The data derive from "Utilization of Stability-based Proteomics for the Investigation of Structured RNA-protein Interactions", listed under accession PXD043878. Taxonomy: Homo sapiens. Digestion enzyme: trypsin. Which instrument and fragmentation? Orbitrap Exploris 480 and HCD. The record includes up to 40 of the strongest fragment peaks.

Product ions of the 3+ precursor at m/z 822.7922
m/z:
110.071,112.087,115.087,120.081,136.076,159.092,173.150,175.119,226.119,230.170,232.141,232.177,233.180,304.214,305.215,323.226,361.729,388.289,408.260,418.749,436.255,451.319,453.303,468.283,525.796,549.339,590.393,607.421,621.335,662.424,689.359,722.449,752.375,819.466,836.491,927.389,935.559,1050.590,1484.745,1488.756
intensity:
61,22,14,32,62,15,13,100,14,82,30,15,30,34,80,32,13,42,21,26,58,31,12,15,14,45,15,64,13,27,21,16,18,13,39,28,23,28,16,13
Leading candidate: [TMTpro]-MILGNK[TMTpro]CDM[Oxidation]NDK[TMTpro]R (high)
Calculated monoisotopic mass: 2465.3374 Da; Error: +7.0 ppm; Matched intensity: 46%; Bonds covered: 7 of 12; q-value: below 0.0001; Species: Homo sapiens; Precursor neutral mass: 2465.355 Da
What each peak is: 112.09 -> immonium R-NH3, 175.12 -> y1, 304.21 -> y2 2+, 305.22 -> tag ion, 361.73 -> y3 2+, 408.26 -> a1, 418.75 -> y4 2+, 436.26 -> b1, 549.34 -> b2, 590.39 -> y2-NH3, 607.42 -> y2, 662.42 -> b3, 722.45 -> y3, 819.47 -> y4-NH3, 836.49 -> y4